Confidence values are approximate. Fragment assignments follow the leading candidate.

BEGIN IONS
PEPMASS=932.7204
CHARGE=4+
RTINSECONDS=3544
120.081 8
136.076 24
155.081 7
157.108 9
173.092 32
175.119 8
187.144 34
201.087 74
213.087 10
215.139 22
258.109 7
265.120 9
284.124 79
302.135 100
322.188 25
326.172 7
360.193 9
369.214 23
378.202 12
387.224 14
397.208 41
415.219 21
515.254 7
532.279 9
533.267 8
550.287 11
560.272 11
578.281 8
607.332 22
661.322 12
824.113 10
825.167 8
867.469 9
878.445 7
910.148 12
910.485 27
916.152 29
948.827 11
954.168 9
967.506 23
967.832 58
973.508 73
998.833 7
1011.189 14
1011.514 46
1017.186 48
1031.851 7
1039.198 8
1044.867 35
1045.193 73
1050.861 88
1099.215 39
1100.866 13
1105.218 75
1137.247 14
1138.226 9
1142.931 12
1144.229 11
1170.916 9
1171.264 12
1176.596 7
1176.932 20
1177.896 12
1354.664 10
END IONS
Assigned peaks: {"175.12": "y1 +R", "322.19": "y2 +F", "607.33": "y4 +RE", "824.11": "y19^3", "916.15": "y21^3 +FE", "973.51": "y23^3 +GD", "1017.19": "y24^3 +M", "1050.86": "y25^3 +T", "1105.22": "y26^3 +Y", "1176.60": "y28^3 +TL", "201.09": "b2 +AE", "302.14": "b3 +T", "415.22": "b4 +L", "578.28": "b5 +Y", "157.11": "y1-H2O", "284.12": "b3-H2O", "397.21": "b4-H2O", "560.27": "b5-H2O", "661.32": "b6-H2O", "173.09": "a2", "387.22": "a4", "550.29": "a5", "187.14": "internal-TL-CO", "213.09": "internal-PD", "215.14": "internal-TL", "265.12": "internal-YT", "360.19": "internal-TLY-H2O", "378.20": "internal-TLY", "120.08": "Imm-F", "136.08": "Imm-Y", "1176.93": "y28^3 iso1"}
Call: AETLYTMGDFEFALVFYHRGYKLRPDREFR [90%]
Elemental formula: C173H251N45O46S; Calculated monoisotopic mass: 3726.8406 Da; Precursor mass error: +3.2 ppm; Protein: Outer dynein arm-docking complex subunit 4 (ODAD4, Q96NG3); Protein positions: 88-117; Protein's organism: Homo sapiens

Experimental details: The biological material was derived from Homo sapiens. Digestion: trypsin. Fragmentation | HCD.